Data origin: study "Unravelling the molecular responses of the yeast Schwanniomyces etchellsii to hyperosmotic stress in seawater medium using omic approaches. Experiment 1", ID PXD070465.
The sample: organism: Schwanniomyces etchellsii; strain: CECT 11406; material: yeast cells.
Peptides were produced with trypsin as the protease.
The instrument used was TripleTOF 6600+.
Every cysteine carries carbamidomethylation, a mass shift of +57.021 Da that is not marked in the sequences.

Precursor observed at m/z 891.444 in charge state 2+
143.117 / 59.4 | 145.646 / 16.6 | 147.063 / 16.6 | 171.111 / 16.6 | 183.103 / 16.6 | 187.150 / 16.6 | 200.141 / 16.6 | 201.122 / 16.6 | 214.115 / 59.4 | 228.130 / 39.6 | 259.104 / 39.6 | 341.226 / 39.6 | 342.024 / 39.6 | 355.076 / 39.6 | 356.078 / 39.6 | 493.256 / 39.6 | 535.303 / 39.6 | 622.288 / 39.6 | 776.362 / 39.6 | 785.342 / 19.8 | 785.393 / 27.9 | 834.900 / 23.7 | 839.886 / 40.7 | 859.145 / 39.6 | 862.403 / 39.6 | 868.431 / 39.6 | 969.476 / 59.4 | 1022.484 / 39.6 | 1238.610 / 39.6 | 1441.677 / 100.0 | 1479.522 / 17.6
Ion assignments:
493.256	y(5)
868.431	y(8)
969.476	y(9)
228.130	b(2)
Likeliest peptide: NLLDEDLTFVETGSTK
How sure: 0.90
Modifications: none
Explained intensity: 16%
Backbone bonds with an ion: 4 of 15
Measured neutral mass: 1780.873 Da